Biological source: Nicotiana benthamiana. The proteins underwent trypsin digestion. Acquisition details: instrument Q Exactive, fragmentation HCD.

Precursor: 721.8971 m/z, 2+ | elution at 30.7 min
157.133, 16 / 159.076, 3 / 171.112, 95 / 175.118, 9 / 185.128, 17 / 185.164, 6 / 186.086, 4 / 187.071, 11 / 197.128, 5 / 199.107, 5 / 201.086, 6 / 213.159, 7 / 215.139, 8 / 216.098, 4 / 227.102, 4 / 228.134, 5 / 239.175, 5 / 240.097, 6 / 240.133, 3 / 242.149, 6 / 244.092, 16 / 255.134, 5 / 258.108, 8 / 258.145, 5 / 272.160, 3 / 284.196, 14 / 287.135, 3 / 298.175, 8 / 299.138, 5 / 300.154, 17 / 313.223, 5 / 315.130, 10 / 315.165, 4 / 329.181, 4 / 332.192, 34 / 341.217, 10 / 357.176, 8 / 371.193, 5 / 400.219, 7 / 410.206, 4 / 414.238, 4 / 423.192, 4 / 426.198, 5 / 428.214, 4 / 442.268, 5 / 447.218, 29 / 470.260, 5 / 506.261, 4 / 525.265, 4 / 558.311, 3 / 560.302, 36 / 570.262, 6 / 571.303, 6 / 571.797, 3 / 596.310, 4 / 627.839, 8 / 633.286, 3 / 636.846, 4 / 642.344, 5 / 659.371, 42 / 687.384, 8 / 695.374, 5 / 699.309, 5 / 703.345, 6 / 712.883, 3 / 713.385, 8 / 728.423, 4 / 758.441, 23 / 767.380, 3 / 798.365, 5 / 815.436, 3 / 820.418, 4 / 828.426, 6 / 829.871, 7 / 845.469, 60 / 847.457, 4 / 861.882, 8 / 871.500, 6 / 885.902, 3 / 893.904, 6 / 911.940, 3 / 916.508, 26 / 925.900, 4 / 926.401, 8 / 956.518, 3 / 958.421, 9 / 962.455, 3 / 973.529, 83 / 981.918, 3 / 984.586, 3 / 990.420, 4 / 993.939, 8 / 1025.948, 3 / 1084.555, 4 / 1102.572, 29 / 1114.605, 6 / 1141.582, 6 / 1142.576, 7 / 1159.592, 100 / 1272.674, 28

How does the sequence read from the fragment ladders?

The 2+ precursor ion, m/z 721.8971, has neutral mass 1441.780 Da.

y series, C-terminal end first, starting from the mass of water plus a proton (19.018):
y? 332.192: +313.174 = an unread stretch
y? 447.218: +115.026 = D
y? 560.302: +113.084 = L/I
y? 659.371: +99.069 = V
y? 758.441: +99.070 = V
y? 845.469: +87.028 = S
y? 916.508: +71.039 = A
y? 973.529: +57.021 = G
y? 1102.572: +129.043 = E
y? 1159.592: +57.020 = G
y? 1272.674: +113.082 = L/I
From the final y ion to the full peptide (MH+): 170.11 = maybe A + V, or G + L/I; order not shown

b series, N-terminal end first, starting from the mass of a proton (1.007):
b2 171.112: +170.105 = maybe A + V, or G + L/I; order not shown
b3 284.196: +113.084 = L/I
b4 341.217: +57.021 = G
b5 470.260: +129.043 = E

What the steps support is [170.105 Da]LGEGASVVLD[313.174 Da]; they leave the rest open. I and L are not distinguished.

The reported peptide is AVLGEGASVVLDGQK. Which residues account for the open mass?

- AV: calculated 170.106, observed 170.105
- GQK: calculated 313.175, observed 313.174
The peptide's calculated mass is 1441.778 Da.

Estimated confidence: very high, 99%
Fragment assignments:
y12	1159.592
b2	171.112
y10	973.529
y8	845.469
y6	659.371
y5	560.302
y3	332.192
y4	447.218
y11	1102.572
y13	1272.674
y9	916.508
y7	758.441
int. LGE	300.154
int. GEG	244.092
b3	284.196
int. GE	187.071
b4	341.217
int. GEGA	315.130
prec-NH3 2+	713.385
y13-H2O 2+	627.839
int. LGEG	357.176
int. EGA	258.108
int. VL	213.159
y12-NH3	1142.576
y12-H2O	1141.582
int. VL-CO	185.164
int. EGA-H2O	240.097
a5	442.268
y2-NH3	258.145
y6-NH3	642.344
b5	470.260
a4	313.223
y13 2+	636.846
int. GQ	186.086
int. GAS	216.098
y8-H2O 2+	414.238
y11-H2O	1084.555
y3-NH3	315.165
prec-H2O 2+	712.883
int. AS	159.076